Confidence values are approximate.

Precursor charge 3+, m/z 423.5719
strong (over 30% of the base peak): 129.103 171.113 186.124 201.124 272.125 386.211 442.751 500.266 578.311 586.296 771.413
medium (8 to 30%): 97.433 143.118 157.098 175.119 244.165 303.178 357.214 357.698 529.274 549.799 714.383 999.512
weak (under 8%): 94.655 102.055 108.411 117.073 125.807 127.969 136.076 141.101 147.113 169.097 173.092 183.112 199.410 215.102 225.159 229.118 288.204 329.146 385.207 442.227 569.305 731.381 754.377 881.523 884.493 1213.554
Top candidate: LGVDIGKGPEQR, 0.99
PTMs: none | Species: Mus musculus
Fragment assignments:
102.055 immonium E
129.103 internal-GV-CO
143.118 a2
157.098 internal-GV
171.113 b2
175.119 y1
186.124 internal-GK
201.124 internal-DI-CO
215.102 internal-VD
229.118 internal-DI
272.125 internal-GVD
303.178 y2
357.214 a4
357.698 y6++
385.207 b4
386.211 y7++
442.751 y8++
500.266 y9++
529.274 y4
549.799 y10++
569.305 y11-H2O++
578.311 y11++
586.296 y5
714.383 y6
754.377 y7-NH3
771.413 y7
884.493 y8
999.512 y9

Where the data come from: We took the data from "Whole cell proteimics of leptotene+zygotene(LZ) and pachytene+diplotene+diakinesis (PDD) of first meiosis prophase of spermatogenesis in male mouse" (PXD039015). Source species: Mus musculus. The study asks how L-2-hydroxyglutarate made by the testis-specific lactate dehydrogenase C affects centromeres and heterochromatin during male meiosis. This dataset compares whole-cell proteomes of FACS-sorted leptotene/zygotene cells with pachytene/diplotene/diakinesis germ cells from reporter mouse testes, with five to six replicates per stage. The protease here was trypsin. Run on Q Exactive Plus, fragmented with HCD.